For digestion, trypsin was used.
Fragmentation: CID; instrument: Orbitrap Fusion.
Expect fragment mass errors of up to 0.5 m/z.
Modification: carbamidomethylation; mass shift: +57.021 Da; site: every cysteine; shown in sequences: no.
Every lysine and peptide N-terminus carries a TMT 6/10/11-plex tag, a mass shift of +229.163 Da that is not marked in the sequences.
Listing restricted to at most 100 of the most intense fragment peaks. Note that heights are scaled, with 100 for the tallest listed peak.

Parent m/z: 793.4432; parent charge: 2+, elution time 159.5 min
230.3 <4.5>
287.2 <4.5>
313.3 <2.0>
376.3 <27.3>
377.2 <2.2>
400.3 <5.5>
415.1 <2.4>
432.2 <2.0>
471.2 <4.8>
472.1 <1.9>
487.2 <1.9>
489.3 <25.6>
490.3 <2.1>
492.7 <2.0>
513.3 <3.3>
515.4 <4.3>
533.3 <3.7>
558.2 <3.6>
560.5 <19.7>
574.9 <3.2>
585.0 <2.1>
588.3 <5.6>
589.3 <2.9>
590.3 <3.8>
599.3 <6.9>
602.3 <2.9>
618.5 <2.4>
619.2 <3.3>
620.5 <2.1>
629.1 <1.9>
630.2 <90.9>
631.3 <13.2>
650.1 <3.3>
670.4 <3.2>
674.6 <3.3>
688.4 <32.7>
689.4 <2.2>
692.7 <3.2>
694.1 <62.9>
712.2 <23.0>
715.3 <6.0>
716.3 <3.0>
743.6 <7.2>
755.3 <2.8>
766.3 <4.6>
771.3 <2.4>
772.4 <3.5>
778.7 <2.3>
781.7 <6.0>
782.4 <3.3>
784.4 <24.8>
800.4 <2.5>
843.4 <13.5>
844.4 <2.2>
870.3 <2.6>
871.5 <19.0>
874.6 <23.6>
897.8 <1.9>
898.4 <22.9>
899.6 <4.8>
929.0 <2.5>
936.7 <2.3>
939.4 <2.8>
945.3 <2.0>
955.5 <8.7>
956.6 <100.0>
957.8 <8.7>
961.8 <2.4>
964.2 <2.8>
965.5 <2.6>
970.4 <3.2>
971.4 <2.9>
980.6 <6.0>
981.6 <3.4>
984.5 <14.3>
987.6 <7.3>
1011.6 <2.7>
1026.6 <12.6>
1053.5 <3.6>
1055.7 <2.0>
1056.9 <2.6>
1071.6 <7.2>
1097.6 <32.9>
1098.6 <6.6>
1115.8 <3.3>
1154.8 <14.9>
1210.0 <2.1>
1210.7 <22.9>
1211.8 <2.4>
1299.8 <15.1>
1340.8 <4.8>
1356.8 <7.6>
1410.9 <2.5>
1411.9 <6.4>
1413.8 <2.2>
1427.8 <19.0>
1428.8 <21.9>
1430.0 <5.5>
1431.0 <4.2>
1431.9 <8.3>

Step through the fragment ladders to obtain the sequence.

In neutral form, the 2+ precursor at m/z 793.4432 has a mass of 1584.872 Da.

y ions: C-terminus first, starting mass water plus a proton (19.018):
y(n) 432.2: +413.2 = a gap that this step does not resolve
y(n) 489.3: +57.1 = G
y(n) 843.4: +354.1 = a gap that this step does not resolve
y(n) 956.6: +113.2 = L/I
y(n) 1071.6: +115.0 = D
y(n) 1299.8: +228.2 = a gap that fits D + L/I, or E + V, or M + P, or N + N (order open)
Subtracting the last y ion from MH+: 286.1 = G with the terminal +229.16

b-ion ladder, read starting at the N-terminus, from a single proton (1.007):
b1 287.2: +286.2 = G with the terminal +229.16
b3 515.4: +228.2 = a gap that fits D + L/I, or E + V, or M + P, or N + N (order open)
b4 630.2: +114.8 = D
b5 743.6: +113.4 = L/I
b6 800.4: +56.8 = G
b7 871.5: +71.1 = A
b8 984.5: +113.0 = L/I
b9 1097.6: +113.1 = L/I
b10 1154.8: +57.2 = G
b11 1340.8: +186.0 = W
b12 1411.9: +71.1 = A
Final b -> MH+ less water: 156.0 = R

The steps fix G(228.2 Da)DLGALLGWAR, where a mass stands for residues that they leave open. Leu and Ile weigh the same, so both are written L.

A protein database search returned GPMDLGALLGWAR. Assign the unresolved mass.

PM weighs 228.093, for the gap of 228.2.
Its calculated mass is 1584.865 Da, and the precursor gives 1584.872.

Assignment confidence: 0.99
Assigned peaks: 287.2 is b1; 432.2 is y3; 471.2 is y4-H2O; 472.1 is y4-H2O+i; 487.2 is a3; 489.3 is y4; 490.3 is y4+i; 515.4 is b3; 630.2 is b4; 631.3 is b4+i; 743.6 is b5; 782.4 is b6-H2O; 784.4 is prec-H2O²⁺; 800.4 is b6; 843.4 is y8; 844.4 is y8+i; 871.5 is b7; 956.6 is y9; 957.8 is y9+i; 984.5 is b8; 1053.5 is y10-H2O; 1071.6 is y10; 1097.6 is b9; 1098.6 is b9+i; 1154.8 is b10; 1299.8 is y12; 1340.8 is b11; 1411.9 is b12